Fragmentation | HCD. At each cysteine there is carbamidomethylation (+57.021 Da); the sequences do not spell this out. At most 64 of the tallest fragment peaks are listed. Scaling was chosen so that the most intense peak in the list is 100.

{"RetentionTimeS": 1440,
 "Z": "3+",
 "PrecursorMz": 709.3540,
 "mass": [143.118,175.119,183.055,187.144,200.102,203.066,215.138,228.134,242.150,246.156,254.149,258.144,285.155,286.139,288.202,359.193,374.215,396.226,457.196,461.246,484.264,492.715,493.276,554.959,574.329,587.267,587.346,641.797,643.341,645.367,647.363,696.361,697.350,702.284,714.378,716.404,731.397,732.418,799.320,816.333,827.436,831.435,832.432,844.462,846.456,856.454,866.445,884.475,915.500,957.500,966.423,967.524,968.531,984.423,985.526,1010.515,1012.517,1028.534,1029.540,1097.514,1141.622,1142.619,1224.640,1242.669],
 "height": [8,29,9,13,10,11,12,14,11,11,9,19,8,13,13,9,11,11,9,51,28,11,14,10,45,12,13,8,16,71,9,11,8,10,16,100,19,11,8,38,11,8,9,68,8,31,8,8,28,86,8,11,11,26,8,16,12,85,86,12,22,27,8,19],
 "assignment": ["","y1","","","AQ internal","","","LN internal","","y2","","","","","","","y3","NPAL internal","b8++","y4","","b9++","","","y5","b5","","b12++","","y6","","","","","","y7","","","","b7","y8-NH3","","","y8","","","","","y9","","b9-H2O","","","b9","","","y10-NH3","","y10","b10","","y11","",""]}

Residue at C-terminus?
Arginine [R].

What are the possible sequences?
[Acetyl]-SDVDKDNPALNAQAALSQAR
Chance of being right: 0.98

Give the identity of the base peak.
Identity of m/z 716.404: y7 - the last 7 residues (AALSQAR), charge 1+.

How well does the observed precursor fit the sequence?
Calculated m/z 709.3539 implies an error of +0.1 ppm.